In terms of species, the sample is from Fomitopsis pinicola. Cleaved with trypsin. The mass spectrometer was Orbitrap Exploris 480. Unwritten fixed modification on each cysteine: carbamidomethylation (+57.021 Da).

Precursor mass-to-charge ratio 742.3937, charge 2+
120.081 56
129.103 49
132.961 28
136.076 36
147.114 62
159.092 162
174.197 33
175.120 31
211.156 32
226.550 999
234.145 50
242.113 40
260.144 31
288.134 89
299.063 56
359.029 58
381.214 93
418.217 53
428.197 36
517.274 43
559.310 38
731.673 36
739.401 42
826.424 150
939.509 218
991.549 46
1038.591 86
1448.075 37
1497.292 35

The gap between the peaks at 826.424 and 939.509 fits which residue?
The residue matching the gap of 113.085 is leucine or isoleucine (L/I), residue mass 113.084.

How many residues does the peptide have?
A total of 14 residues.

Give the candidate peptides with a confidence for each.
ASTWVLSTSAVFSK
Confidence in the match: 0.99

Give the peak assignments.
mz,ion
147.114,y1
234.145,y2
381.214,y3
739.401,y7
826.424,y8
939.509,y9
1038.591,y10
129.103,y1-H2O
242.113,b3-H2O
428.197,b4-H2O
120.081,F immonium
159.092,W immonium

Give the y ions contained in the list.
y1, y2, y3, y7, y8, y9 and y10.